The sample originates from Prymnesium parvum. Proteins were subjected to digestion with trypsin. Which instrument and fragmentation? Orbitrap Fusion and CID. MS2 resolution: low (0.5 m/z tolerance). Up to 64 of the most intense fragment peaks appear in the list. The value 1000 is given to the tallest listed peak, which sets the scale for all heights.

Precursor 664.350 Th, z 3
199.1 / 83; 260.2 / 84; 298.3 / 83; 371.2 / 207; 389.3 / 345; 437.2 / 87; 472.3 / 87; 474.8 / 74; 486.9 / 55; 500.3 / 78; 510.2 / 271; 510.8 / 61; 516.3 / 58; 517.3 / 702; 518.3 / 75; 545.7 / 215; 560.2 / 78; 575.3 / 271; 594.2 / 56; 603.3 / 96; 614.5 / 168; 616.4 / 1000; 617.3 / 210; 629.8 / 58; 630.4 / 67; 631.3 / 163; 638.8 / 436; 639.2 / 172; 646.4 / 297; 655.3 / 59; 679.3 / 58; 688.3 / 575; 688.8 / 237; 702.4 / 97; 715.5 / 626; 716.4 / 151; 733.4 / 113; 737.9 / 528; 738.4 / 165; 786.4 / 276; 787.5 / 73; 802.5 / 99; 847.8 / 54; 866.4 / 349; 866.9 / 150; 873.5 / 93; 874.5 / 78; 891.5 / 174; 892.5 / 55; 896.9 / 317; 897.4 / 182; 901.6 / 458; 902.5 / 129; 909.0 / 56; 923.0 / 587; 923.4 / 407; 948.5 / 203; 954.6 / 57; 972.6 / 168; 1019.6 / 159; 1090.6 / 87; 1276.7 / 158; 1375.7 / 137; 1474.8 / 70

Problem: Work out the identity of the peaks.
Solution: 260.2 y2 +IK, 389.3 y3 +E, 517.3 y4 +Q, 616.4 y5 +V, 715.5 y6 +V, 786.4 y7 +A, 901.6 y8 +D, 972.6 y9 +A, 486.9 y9^2, 896.9 y18^2, 199.1 b2 +VV, 298.3 b3 +V, 575.3 b5 +NY, 646.4 b6 +A, 733.4 b7 +S, 891.5 b9 +SA, 948.5 b10 +G, 474.8 b10^2, 1019.6 b11 +A, 510.2 b11^2, 1090.6 b12 +A, 545.7 b12^2, 603.3 b13^2 +D, 1276.7 b14 +A, 638.8 b14^2, 1375.7 b15 +V, 688.3 b15^2, 1474.8 b16 +V, 737.9 b16^2, 866.4 b18^2 +QE, 923.0 b19^2 +I, 371.2 y3-H2O, 500.3 y4-NH3, 954.6 y9-H2O, 873.5 b9-H2O, 679.3 b15-H2O^2, 518.3 y4 M+1, 617.3 y5 M+1, 787.5 y7 M+1, 892.5 b9 M+1, 902.5 y8 M+1

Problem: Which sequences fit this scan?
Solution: VVVNYASSAGAADAVVQEIK, 99%

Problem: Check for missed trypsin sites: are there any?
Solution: No missed cleavages.